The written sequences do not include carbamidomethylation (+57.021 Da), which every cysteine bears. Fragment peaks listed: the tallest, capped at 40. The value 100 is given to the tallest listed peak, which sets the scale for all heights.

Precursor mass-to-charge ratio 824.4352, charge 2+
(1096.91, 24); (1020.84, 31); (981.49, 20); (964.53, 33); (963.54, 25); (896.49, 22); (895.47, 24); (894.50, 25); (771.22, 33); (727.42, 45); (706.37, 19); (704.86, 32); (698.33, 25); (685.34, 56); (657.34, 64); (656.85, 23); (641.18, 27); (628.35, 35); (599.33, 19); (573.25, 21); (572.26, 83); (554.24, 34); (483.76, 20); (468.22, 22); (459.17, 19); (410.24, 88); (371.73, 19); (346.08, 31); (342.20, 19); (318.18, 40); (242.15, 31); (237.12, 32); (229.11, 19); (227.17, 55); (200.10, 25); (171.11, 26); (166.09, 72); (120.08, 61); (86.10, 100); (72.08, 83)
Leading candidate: IIDDDIPLAQFAVAF
How sure: 0.99
Molecular formula: C78H118N16O23
Calculated monoisotopic mass: 1646.8556 Da
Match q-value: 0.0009
From protein: mitochondrial processing peptidase (L484_021009, W9QID6)
Measured neutral mass: 1646.856 Da
Specificity: one end was not made by the enzyme
Ion assignments: {"86.10": "Imm-L/I", "410.24": "internal PLAQ", "72.08": "Imm-V", "572.26": "b5", "166.09": "y1", "657.34": "a6", "120.08": "Imm-F", "685.34": "b6", "227.17": "b2", "318.18": "y3-H2O", "628.35": "internal PLAQFA", "554.24": "b5-H2O", "237.12": "y2", "242.15": "internal AVA", "963.54": "y9", "895.47": "b8", "342.20": "b3", "459.17": "internal IDDD"}

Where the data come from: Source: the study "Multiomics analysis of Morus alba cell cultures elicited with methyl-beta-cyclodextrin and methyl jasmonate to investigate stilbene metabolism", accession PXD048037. The sample is from Morus alba. Sample conditions: material: suspension culture cells; extract: total protein, phenol extraction, tryptic digest. The peptides result from digestion with trypsin. The peptide ions were fragmented by CID; the mass spectrometer was 6550 iFunnel Q-TOF LC/MS.